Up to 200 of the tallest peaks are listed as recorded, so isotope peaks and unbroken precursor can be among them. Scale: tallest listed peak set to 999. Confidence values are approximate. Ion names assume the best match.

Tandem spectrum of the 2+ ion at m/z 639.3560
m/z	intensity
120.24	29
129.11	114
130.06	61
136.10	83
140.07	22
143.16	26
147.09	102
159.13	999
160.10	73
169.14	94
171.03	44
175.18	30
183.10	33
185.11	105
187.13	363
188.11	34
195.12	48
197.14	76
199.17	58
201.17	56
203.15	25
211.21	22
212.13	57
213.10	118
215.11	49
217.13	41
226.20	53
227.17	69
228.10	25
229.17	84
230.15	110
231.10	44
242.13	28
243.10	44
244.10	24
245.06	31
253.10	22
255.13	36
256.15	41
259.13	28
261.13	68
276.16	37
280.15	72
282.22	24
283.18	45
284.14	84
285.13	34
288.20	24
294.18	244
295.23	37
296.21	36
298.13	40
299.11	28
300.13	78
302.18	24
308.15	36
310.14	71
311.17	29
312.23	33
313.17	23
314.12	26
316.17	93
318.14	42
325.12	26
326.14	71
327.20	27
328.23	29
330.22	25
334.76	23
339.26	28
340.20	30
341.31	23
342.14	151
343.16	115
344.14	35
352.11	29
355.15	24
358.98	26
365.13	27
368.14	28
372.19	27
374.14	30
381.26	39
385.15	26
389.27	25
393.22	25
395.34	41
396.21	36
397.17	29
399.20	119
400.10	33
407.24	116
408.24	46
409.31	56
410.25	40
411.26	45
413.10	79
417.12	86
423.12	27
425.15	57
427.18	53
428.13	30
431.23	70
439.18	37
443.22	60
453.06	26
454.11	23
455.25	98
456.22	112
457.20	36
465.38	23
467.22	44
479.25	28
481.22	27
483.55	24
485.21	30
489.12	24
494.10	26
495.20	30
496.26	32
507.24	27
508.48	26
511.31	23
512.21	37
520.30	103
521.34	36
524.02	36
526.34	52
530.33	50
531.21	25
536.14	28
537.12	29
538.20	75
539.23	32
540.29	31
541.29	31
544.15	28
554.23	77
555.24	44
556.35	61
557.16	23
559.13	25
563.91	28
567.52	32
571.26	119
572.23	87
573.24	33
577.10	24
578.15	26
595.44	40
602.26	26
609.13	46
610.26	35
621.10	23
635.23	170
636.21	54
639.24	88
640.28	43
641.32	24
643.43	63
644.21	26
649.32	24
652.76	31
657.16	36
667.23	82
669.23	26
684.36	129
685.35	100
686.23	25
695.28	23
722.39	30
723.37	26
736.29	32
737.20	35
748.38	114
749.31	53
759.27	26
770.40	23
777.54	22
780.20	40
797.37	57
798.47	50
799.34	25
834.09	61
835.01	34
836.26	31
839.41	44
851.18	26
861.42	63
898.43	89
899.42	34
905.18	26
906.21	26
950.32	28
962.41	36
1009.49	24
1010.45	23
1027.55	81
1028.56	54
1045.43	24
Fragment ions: y1 +K (147.09) | y2 +M(+15.99) (294.18) | y3 +I (407.24) | y4 +L (520.30) | y5 +D (635.23) | y6 +L (748.38) | b2 +SV (187.13) | b3 +E (316.17) | b4 +T (417.12) | b5 +L (530.33) | b6 +L (643.43) | y1-H2O (129.11) | b2-H2O (169.14) | b3-H2O (298.13) | b4-H2O (399.20) | a2 (159.13) | a3 (288.20) | b4-H2O M+1 (400.10) | y4 M+1 (521.34) | y5 M+1 (636.21) | y6 M+1 (749.31)
Possible peptides:
- SVETLLDLIM(+15.99)K 0.99
PTMs: oxidation on M10
Calculated mass: 1276.6948 Da
Share of listed intensity explained: 29%
Bonds covered: 9 of 10
Measured neutral mass: 1276.697 Da
Order not fixed by the main ion series: S1-V2

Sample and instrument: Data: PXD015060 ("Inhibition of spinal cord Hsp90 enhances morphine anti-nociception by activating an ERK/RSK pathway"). The origin of the sample is Mus musculus. Sample conditions: material: spinal cord lysate; extract: SDS-PAGE gel slice, in-gel trypsin digest. The mass spectrometer used for acquisition was Orbitrap Fusion Lumos. The fragment scans are low resolution (about ±0.5 m/z).